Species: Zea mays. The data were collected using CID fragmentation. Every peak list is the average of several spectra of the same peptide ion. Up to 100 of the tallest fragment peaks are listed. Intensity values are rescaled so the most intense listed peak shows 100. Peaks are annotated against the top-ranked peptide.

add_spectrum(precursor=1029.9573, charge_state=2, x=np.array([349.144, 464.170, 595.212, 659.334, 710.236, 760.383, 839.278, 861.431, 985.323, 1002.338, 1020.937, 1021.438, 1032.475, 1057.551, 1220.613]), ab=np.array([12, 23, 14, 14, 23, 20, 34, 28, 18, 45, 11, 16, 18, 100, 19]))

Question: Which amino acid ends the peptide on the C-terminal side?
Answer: R = arginine.

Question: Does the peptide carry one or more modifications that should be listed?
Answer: Nope.

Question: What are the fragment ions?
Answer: y9 (1057.55), b8 (1002.34), b7 (839.28), y7 (861.43), b4 (464.17), b6 (710.24), y6 (760.38), y10 (1220.61), b8-NH3 (985.32), prec-NH3++ (1021.44), b5 (595.21), y5 (659.33), b3 (349.14), prec-H2O++ (1020.94)

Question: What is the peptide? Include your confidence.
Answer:
1) NYADMDEYPVTTELQNR (very strong)

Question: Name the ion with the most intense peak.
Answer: m/z: 1057.551 | Ion: y9 | Description: the last 9 residues (PVTTELQNR), charge 1+

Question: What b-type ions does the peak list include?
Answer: b3, b4, b5, b6, b7 and b8.